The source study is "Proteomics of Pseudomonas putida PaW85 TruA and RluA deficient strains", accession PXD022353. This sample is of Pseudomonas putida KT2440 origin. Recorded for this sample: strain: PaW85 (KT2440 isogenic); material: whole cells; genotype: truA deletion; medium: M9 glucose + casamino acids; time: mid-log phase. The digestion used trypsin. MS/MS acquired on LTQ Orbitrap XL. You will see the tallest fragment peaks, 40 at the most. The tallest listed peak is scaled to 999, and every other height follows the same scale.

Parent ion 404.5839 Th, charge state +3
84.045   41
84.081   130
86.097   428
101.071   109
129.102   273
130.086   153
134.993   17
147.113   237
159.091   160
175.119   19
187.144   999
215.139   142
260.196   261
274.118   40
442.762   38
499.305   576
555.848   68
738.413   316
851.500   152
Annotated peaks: 147.11 is y1 +K, 260.20 is y2 +L, 442.76 is y7 2+, 499.31 is y8 2+ +L, 555.85 is y9 2+ +L, 215.14 is b2 +TL, 129.10 is y1-H2O, 130.09 is y1-NH3, 187.14 is a2, 84.05 is imm(E-H2O), 84.08 is imm(K-NH3), 86.10 is imm(L/I)
Peptide candidates:
#1 TLLERIPELK [secure]
Mods: none; Chemical formula: C55H98N14O16; Intensity explained: 80%; Cleavages seen: 5 of 9; Source protein: Fe/S biogenesis protein NfuA (nfuA, Q88KB2); Order taken from the database: E4-E8